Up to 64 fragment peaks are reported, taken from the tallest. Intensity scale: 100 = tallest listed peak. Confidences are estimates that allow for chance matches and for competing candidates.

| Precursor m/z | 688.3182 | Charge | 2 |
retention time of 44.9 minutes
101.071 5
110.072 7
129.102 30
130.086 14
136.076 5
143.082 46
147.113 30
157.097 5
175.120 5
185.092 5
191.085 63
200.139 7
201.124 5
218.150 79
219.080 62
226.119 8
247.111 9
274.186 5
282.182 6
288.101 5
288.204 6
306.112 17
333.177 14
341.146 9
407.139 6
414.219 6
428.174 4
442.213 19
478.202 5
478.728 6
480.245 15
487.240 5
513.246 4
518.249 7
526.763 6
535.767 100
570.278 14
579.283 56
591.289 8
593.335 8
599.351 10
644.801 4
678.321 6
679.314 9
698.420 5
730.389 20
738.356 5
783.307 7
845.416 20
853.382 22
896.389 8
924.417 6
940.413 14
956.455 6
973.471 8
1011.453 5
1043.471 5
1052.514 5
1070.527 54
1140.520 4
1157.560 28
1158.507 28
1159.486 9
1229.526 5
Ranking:
* SMSPQDHLFDAK (prob. 99%)
PTMs: none
Chemical formula: C59H90N16O20S
Theoretical neutral mass: 1374.6238 Da
Bond coverage: 11 of 11
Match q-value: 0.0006
From protein: Hemerythrin domain-containing protein (EHO51_11945, A0A3G8M705)
Observed mass: 1374.622 Da
Residues the ladder does not order: none
Peak annotations: immonium Q at 101.071, immonium H at 110.072, y1-H2O at 129.102, y1-NH3 at 130.086, y1 at 147.113, internal-SP-CO at 157.097, internal-SP at 185.092, a2 at 191.085, y2-H2O at 200.139, y2-NH3 at 201.124, y2 at 218.150, b2 at 219.080, internal-PQ at 226.119, b3-H2O at 288.101, b3 at 306.112, y3 at 333.177, internal-PQD at 341.146, internal-SPQD at 428.174, internal-PQDH at 478.202, y8-NH3++ at 478.728, y4 at 480.245, y8++ at 487.240, internal-DHLF at 513.246, y9-H2O++ at 526.763, y9++ at 535.767, y10-H2O++ at 570.278, y10++ at 579.283, internal-PQDHL at 591.289, y5 at 593.335, y11++ at 644.801, prec-H2O++ at 679.314, y6 at 730.389, internal-PQDHLF at 738.356, b7 at 783.307, y7 at 845.416, b8 at 896.389, y8-NH3 at 956.455, y8 at 973.471, b9 at 1043.471, y9-H2O at 1052.514, y9 at 1070.527, y10 at 1157.560, b11 at 1229.526

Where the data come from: Species: Methylocystis hydrogenophila. Conditions of this sample: strain: SC2; material: cells. The digestion used trypsin. Acquired on Q Exactive.